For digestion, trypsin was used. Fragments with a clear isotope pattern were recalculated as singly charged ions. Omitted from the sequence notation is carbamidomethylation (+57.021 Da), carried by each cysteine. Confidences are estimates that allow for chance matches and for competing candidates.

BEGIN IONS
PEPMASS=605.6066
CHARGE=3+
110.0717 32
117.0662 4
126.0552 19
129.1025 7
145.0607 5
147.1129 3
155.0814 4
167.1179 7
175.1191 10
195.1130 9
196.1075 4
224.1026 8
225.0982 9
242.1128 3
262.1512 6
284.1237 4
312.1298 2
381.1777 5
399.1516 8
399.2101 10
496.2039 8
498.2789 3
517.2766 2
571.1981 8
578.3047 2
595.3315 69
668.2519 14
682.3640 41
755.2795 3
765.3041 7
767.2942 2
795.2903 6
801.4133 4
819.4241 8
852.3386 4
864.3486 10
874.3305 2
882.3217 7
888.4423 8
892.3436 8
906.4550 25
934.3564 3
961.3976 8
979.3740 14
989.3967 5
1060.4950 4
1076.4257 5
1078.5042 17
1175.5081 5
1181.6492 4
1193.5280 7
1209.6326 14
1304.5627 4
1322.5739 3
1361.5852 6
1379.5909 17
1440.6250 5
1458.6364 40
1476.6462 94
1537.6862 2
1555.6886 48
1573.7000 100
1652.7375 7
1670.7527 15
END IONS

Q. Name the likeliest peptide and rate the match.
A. GSPPPGEN(deam)GDSHSPVHSR
Conf.: secure, 99%
Next best: none close

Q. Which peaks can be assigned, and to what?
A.
110.0717,imm(H)
117.0662,a2
145.0607,b2
155.0814,int PG
167.1179,int PP-CO
175.1191,y1
195.1130,int PP
224.1026,b3-H2O
225.0982,int SH
242.1128,b3
262.1512,y2
284.1237,int PGE
312.1298,int SHS
381.1777,int PPGE
399.1516,int PGEN(deam)
399.2101,y3
496.2039,int PPGEN(deam)
498.2789,y4
571.1981,int PGEN(deam)GD
578.3047,y5-NH3
595.3315,y5
682.3640,y6
801.4133,y7-H2O
819.4241,y7
888.4423,y8-H2O
906.4550,y8
1060.4950,y10-H2O
1078.5042,y10
1193.5280,y11
1304.5627,y12-H2O
1322.5739,y12
1361.5852,y13-H2O
1379.5909,y13
1458.6364,y14-H2O
1476.6462,y14
1555.6886,y15-H2O
1573.7000,y15
1652.7375,y16-H2O
1670.7527,y16

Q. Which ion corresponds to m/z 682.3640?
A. m/z 682.3640 is due to y6, that is, the last 6 residues (SPVHSR), charge 1+.

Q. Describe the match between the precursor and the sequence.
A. The error is 0.0 ppm relative to the theoretical m/z of 605.6066.